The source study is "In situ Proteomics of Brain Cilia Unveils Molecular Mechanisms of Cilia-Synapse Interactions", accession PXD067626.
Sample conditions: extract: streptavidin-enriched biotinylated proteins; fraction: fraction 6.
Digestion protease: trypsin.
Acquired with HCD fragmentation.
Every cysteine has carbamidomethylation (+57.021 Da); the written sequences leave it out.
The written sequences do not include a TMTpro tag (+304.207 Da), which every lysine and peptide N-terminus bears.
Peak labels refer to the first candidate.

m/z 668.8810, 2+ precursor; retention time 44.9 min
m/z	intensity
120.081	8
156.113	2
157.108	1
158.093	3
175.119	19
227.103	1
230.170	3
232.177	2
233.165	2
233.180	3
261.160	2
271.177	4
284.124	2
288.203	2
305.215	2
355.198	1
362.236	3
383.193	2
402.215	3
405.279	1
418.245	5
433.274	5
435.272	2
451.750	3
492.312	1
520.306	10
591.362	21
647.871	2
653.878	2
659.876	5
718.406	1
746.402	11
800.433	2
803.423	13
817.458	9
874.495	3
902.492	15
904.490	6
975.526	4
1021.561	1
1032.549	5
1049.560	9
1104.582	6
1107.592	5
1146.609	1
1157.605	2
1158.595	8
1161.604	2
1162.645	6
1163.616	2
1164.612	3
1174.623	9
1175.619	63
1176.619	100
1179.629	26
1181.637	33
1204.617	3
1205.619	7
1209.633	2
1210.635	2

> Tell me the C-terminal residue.
R = arginine.

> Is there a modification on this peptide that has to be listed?
No reportable modification.

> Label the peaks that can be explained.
[(175.119, "y1"), (288.203, "y2"), (435.272, "y3"), (591.362, "y5"), (817.458, "y7"), (904.490, "y8"), (975.526, "y9"), (362.236, "b1"), (433.274, "b2"), (520.306, "b3"), (746.402, "b5"), (803.423, "b6"), (902.492, "b7"), (1049.560, "b8"), (1162.645, "b9"), (157.108, "y1-H2O"), (158.093, "y1-NH3"), (271.177, "y2-NH3"), (418.245, "y3-NH3"), (800.433, "y7-NH3"), (405.279, "a2"), (492.312, "a3"), (718.406, "a5"), (874.495, "a7"), (1021.561, "a8"), (659.876, "prec-H2O²⁺"), (284.124, "int. PEG"), (383.193, "int. PEGV"), (120.081, "immonium F"), (305.215, "intact tag")]

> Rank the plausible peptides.
GASPEGVFLR
Probability correct: 0.99
Close rivals: none in contention